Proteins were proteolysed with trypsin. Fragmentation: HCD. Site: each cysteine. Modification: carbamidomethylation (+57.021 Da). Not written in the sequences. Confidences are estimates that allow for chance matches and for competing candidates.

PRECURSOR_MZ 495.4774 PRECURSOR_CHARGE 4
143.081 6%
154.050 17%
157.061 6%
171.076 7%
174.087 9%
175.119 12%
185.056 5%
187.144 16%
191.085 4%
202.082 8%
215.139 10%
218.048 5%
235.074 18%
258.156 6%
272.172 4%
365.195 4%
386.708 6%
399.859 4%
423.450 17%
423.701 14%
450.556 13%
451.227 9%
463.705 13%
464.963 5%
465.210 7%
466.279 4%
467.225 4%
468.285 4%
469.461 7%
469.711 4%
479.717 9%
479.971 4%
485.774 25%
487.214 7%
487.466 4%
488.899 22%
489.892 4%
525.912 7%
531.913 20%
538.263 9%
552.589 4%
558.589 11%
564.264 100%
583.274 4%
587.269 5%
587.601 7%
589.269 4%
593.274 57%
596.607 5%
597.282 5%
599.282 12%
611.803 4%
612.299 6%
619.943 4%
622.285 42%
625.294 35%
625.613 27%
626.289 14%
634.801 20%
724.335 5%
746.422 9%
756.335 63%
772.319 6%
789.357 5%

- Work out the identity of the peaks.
  564.264	y13^3+
593.274	y14^3+
622.285	y15^3+
488.899	y11^3+
531.913	y12^3+
423.450	y13^4+
423.701	y13^4+ isotope
450.556	y10^3+
175.119	y1
451.227	y7^2+
174.087	a2
202.082	b2
386.708	y6^2+
258.156	y4^2+
597.282	y9^2+
724.335	y11-NH3^2+
185.056	b2-NH3
272.172	y2

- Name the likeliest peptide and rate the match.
  NSSPEDRYEEQERSPR (99%)
Apparently also in the isolation window: SM(+15.99)MSAYER/2 at m/z 495.71, with b2 235.074, y3 467.225, y4 538.263, y5 625.294, y6 756.335